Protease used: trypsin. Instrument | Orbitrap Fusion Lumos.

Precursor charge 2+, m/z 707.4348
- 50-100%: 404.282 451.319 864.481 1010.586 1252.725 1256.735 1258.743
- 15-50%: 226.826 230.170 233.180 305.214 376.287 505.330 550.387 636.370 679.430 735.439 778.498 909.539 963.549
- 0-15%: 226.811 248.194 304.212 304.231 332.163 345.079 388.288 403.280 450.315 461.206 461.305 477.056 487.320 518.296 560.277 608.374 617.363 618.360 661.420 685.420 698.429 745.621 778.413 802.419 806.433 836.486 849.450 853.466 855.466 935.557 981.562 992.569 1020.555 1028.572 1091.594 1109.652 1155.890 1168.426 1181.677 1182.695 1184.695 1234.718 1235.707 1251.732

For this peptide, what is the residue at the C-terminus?
Residue: lysine (K).

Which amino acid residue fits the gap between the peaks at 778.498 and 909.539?
The spacing comes out at 131.041. That corresponds to methionine (M), residue mass 131.040.

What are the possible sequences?
[+304.2071]-VTMVEVK[+304.2071]
Assignment confidence: 99%

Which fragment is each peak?
305.214 whole tag | 332.163 internal TMV | 376.287 a1 | 404.282 b1 | 451.319 y1 | 461.206 internal TMVE | 487.320 b2-H2O | 505.330 b2 | 550.387 y2 | 608.374 a3 | 618.360 b3-H2O | 636.370 b3 | 661.420 y3-H2O | 679.430 y3 | 698.429 parent-H2O 2+ | 735.439 b4 | 778.498 y4 | 836.486 a5 | 864.481 b5 | 909.539 y5 | 935.557 a6 | 963.549 b6 | 992.569 y6-H2O | 1010.586 y6

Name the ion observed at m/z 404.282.
It is b1 at m/z 404.282: the first residue (V), charge 1+.

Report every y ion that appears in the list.
y1, y2, y3, y4, y5 and y6.

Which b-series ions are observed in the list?
b1, b2, b3, b4, b5 and b6.